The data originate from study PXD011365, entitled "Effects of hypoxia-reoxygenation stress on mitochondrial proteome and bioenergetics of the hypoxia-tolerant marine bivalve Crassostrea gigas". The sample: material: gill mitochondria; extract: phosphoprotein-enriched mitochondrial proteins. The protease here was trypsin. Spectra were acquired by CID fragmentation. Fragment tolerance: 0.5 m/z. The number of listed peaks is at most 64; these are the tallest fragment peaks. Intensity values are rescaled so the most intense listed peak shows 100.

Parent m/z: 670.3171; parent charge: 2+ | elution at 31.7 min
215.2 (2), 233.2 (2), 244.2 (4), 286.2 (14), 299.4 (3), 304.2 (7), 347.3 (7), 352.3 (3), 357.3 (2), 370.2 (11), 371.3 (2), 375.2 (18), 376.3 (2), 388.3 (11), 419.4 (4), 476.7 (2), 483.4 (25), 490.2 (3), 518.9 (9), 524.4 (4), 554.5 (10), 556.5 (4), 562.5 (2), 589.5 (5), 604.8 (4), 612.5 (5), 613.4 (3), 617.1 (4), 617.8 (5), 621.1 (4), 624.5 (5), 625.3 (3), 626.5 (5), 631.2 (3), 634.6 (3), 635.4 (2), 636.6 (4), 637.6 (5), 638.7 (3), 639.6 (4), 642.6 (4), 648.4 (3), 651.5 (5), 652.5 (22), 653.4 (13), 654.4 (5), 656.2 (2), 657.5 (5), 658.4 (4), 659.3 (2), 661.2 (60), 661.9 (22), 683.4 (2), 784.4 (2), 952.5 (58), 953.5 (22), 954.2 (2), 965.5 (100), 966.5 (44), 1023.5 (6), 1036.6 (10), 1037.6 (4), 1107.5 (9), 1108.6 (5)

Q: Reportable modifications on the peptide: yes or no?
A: No.

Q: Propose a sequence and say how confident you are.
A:
* MTAAPSQYAGGGTK: 99%

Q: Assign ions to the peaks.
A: y10 = 965.5 | precursor-H2O^2 = 661.2 | y10+i = 966.5 | y10^2 = 483.4 | b4 = 375.2 | b3-H2O = 286.2 | y7 = 653.4 | y12^2 = 554.5 | y11 = 1036.6 | y11^2 = 518.9 | y12 = 1107.5 | b3 = 304.2 | a4 = 347.3 | y7+i = 654.4 | y12+i = 1108.6 | y11+i = 1037.6 | y5 = 419.4 | y6 = 490.2 | b4+i = 376.3 | b2-H2O = 215.2 | b2 = 233.2 | b4-H2O = 357.3

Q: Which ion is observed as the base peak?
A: Assignment for m/z 965.5: y10, i.e. the last 10 residues (PSQYAGGGTK), charge 1+.

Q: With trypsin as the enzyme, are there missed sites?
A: Zero missed sites.

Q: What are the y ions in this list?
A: y5, y6, y7, y10, y11 and y12.

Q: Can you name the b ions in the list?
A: b2, b3 and b4.